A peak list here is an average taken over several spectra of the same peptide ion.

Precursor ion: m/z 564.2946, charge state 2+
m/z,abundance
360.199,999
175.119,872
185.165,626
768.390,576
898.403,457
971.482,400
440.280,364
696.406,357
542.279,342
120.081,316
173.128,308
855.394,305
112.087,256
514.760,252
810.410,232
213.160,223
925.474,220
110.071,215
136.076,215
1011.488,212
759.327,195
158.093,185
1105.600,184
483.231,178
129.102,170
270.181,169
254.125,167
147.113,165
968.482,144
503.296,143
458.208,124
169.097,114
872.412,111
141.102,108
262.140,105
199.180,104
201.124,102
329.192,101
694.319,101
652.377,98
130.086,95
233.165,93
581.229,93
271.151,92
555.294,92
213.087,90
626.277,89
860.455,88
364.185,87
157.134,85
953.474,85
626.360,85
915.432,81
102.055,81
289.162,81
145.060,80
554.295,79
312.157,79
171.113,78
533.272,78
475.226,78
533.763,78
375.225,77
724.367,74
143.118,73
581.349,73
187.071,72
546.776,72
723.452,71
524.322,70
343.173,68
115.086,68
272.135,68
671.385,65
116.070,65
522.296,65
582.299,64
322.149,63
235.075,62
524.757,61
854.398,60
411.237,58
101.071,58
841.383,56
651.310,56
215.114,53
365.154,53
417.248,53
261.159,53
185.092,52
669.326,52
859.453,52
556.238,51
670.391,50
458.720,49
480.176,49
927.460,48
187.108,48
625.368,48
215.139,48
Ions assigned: 112.087 is imm. R-NH3, 120.081 is imm. F, 143.118 is internal LG-CO, 158.093 is y1-NH3, 171.113 is internal LG, 175.119 is y1, 185.165 is a2, 213.160 is b2, 215.114 is y2-NH3, 215.139 is internal IT, 233.165 is internal FI-CO, 261.159 is internal FI, 270.181 is b3, 271.151 is y3-H2O, 272.135 is y3-NH3, 289.162 is y3, 343.173 is y4-NH3, 360.199 is y4, 417.248 is b4, 514.760 is y10^2, 555.294 is precursor-H2O^2, 581.229 is y6-NH3, 694.319 is y7-NH3, 768.390 is b7, 841.383 is y8-NH3, 898.403 is y9-NH3, 915.432 is y9, 925.474 is a10, 953.474 is b10, 1011.488 is y10-NH3
Match: VLGFITDAGGR, carrying a sodium ion in place of a proton (+21.982 Da) at an undetermined site
Posterior probability: 99%

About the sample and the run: Organism(s): Escherichia coli. Fragmented by HCD.